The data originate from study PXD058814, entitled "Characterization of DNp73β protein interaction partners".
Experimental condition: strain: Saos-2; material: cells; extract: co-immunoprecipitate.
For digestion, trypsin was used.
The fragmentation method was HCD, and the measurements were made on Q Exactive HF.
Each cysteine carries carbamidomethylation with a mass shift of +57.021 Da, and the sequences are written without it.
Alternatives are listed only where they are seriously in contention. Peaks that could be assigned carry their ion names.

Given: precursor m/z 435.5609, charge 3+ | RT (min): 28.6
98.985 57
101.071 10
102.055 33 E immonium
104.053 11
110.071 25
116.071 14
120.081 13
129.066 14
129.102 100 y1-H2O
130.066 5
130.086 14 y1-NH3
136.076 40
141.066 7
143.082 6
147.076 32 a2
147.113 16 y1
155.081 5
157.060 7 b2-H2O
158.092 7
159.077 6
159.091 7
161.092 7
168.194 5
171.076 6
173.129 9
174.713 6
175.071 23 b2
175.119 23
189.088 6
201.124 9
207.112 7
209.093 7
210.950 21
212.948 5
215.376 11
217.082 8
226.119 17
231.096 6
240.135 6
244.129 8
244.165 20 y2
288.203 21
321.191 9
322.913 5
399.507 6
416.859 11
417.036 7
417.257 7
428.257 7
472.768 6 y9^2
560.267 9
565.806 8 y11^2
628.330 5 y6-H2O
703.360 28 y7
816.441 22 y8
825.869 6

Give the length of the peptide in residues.
The peptide is 13 residues long.

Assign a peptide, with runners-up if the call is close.
SSADKIGEVSSPK
How sure: almost certain